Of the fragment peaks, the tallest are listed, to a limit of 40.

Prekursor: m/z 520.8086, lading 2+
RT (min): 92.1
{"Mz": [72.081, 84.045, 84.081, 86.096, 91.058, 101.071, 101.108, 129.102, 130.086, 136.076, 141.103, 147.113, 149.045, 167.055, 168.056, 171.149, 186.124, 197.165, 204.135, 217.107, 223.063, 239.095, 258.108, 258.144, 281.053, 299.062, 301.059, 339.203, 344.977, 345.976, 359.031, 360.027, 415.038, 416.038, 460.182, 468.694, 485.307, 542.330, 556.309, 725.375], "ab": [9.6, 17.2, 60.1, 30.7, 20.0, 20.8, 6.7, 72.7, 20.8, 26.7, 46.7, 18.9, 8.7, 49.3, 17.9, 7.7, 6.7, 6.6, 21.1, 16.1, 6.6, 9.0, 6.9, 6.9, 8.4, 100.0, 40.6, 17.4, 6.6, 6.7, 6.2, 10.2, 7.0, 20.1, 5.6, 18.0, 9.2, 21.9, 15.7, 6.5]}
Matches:
* K(cam)IQEPLQK	0.25
* (cam)-KIQEPLQK	0.05
The peaks do not settle the modification site.
Measured neutral mass: 1039.603 Da
Matched peaks (top candidate):
ion	m/z
E-H2O immonium	84.045
K-NH3 immonium	84.081
L/I immonium	86.096
Q immonium	101.071
K immonium	101.108
y1-H2O	129.102
y1-NH3	130.086
y1	147.113
y2-NH3	258.144
y4	485.307
b4	556.309
y6-NH3	725.375

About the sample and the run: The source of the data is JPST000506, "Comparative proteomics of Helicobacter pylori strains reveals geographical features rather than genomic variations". Sample conditions: organism: Helicobacter pylori. Digest: trypsin.